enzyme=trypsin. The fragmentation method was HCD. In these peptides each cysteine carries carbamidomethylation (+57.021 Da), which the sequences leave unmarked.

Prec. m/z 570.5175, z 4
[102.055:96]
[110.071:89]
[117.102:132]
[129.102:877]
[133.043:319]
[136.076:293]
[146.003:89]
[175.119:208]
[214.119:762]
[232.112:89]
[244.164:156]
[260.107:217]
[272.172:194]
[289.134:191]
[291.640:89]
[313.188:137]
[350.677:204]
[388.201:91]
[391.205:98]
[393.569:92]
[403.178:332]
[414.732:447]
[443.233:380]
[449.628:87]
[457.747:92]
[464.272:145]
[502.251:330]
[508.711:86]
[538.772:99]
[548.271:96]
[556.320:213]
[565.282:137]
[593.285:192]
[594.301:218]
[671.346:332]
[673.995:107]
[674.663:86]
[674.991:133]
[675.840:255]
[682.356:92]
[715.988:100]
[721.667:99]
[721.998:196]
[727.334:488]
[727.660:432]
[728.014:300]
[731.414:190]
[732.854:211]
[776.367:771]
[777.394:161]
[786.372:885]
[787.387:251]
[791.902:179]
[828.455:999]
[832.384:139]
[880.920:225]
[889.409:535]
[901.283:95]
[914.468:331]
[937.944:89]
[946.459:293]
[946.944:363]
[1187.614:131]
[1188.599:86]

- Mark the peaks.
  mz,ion
102.055,immonium E
133.043,immonium C(cam)
136.076,immonium Y
175.119,y1
232.112,a2
260.107,b2
272.172,y2
289.134,internal CK
291.640,b5-NH3²⁺
388.201,b3
403.178,internal CKN
443.233,y4
457.747,y8²⁺
502.251,b4
556.320,y5
565.282,internal YCLK
593.285,y15³⁺
594.301,y10²⁺
671.346,y6
673.995,y17³⁺
675.840,y11²⁺
727.334,y18³⁺
732.854,y12²⁺
776.367,y13²⁺
786.372,y7
832.384,y14-NH3²⁺
889.409,y15²⁺
914.468,y8

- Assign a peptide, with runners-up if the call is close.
  VCKNPESNYCLKN[Deamidated]DLGNPR (confidence 0.99)

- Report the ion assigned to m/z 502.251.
  Ion: b4. m/z: 502.251. Corresponds to the first 4 residues (VCKN), charge 1+.

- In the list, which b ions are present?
  b2, b3 and b4.

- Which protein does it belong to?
  All-trans-retinol dehydrogenase [NAD(+)] ADH1B (ADH1B, P00325), residues 103 to 121.

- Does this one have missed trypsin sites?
  Missed cleavages: 2; C-terminal to K3 and K12.